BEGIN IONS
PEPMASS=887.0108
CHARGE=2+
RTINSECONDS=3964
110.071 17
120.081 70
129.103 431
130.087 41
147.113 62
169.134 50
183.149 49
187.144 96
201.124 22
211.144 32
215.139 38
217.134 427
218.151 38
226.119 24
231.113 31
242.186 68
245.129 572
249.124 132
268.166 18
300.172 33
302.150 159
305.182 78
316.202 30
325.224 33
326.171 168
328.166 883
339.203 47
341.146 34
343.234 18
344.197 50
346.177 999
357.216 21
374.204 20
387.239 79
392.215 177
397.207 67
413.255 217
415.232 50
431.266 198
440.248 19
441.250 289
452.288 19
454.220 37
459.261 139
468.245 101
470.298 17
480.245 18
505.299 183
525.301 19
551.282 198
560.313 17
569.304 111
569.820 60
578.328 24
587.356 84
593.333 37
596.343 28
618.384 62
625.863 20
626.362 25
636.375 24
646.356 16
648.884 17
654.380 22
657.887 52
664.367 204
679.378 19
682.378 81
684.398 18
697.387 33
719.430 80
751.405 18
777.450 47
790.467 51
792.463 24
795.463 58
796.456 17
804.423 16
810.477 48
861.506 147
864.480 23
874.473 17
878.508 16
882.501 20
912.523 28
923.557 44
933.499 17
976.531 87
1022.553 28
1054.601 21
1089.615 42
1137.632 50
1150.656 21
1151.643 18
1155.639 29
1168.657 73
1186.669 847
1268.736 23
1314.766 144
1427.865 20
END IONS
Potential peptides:
1. PFTIKPLDAATIISSAK (confidence 0.99)
Modifications: none | Mass error: -0.8 ppm | Residues whose order the peaks leave open: P1-F2
Identified fragments: 120.081 is immonium F, 129.103 is y(1)-18, 130.087 is y(1)-17, 147.113 is y(1), 183.149 is int PL-28, 187.144 is int TI-28, 201.124 is y(2)-17, 211.144 is int PL, 215.139 is int TI, 217.134 is a(2), 218.151 is y(2), 231.113 is int FT-18, 242.186 is int IK, 245.129 is b(2), 249.124 is int FT, 305.182 is y(3), 325.224 is int TIK-18, 326.171 is int PLD, 328.166 is b(3)-18, 343.234 is int TIK, 346.177 is b(3), 357.216 is int AATI, 374.204 is y(4)-18, 392.215 is y(4), 397.207 is int PLDA, 431.266 is a(4), 441.250 is b(4)-18, 459.261 is b(4), 468.245 is int PLDAA, 505.299 is y(5), 578.328 is b(11)^2, 587.356 is b(5), 618.384 is y(6), 625.863 is b(12)-18^2, 626.362 is b(12)-18^2+i, 648.884 is y(13)-18^2, 657.887 is y(13)^2, 719.430 is y(7), 790.467 is y(8), 861.506 is y(9), 912.523 is b(8), 976.531 is y(10), 1054.601 is b(10), 1089.615 is y(11), 1137.632 is b(11)-18, 1155.639 is b(11), 1168.657 is y(12)-18, 1186.669 is y(12), 1268.736 is b(12), 1314.766 is y(13)

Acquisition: The sample derives from Homo sapiens. Fragmentation was carried out by HCD.